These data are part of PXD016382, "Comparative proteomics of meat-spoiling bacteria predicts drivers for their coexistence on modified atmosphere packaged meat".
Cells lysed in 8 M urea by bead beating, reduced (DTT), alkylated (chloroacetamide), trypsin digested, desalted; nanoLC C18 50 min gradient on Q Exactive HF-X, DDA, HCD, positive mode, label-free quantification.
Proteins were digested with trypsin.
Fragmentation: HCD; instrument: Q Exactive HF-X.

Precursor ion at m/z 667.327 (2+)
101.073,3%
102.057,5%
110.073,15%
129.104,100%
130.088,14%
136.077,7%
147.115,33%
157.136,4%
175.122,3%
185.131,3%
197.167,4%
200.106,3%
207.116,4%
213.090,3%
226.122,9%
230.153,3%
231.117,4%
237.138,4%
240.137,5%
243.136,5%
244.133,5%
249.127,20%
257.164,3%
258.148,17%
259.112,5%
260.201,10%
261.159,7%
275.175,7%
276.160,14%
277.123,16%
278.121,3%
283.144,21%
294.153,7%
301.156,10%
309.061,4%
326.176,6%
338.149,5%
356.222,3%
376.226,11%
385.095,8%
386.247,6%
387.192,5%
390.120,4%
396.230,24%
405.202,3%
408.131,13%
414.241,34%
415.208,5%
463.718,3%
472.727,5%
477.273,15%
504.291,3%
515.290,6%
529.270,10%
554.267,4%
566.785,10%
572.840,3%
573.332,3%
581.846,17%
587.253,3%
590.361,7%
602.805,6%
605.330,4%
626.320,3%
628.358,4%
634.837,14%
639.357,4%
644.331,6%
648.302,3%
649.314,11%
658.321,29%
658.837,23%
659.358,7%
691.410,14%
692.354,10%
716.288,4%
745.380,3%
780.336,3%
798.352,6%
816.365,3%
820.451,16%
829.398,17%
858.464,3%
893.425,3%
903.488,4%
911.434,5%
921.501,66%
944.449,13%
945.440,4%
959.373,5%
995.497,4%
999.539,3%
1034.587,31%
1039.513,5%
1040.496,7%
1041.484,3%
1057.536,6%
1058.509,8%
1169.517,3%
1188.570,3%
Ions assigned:
* 147.115 = y1 +K
* 276.160 = y2 +E
* 405.202 = y3 +E
* 692.354 = y6 +SSI
* 415.208 = y7^2 +H
* 944.449 = y8 +D
* 472.727 = y8^2
* 1057.536 = y9 +I
* 529.270 = y9^2
* 602.805 = y10^2 +F
* 277.123 = b2 +EF
* 816.365 = b7
* 129.104 = y1-H2O
* 130.088 = y1-NH3
* 258.148 = y2-H2O
* 387.192 = y3-H2O
* 463.718 = y8-H2O^2
* 1039.513 = y9-H2O
* 1040.496 = y9-NH3
* 259.112 = b2-H2O
* 798.352 = b7-H2O
* 911.434 = b8-H2O
* 102.057 = a1
* 249.127 = a2
* 658.321 = precursor-H2O^2
* 110.073 = H immonium
Ranked matches: {"EFIDHSSIEEK": 0.99}
Modified residues: none; Monoisotopic mass: 1332.6198 Da; Bond coverage: 9 of 10; Precursor neutral mass: 1332.639 Da; Order taken from the database: none